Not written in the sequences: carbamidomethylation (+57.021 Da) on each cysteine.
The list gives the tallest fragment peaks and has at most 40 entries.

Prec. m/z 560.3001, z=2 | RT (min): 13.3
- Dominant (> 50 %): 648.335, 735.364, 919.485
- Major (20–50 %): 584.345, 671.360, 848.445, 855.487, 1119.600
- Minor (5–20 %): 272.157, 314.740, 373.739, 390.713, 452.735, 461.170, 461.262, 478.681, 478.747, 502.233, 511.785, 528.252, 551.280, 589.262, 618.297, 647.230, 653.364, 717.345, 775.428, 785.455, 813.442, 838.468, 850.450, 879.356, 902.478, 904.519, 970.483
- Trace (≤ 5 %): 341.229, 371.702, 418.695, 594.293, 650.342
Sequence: SIAISPEM(+15.99)KK
How sure: confident
Modified residues: oxidation on M8
Formula: C48H86N12O16S
Mass error: -13.3 ppm
Cleavages seen: 5 of 9
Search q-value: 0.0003
Annotation: 551.28 -> y4, 648.34 -> y5, 735.36 -> y6, 848.45 -> y7, 919.49 -> y8, 272.16 -> b3, 717.35 -> y6-H2O, 855.49 -> y8-CH4SO, 1119.60 -> precursor

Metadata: Enzymatic digestion was performed using trypsin. For these measurements the instrument was timsTOF Pro.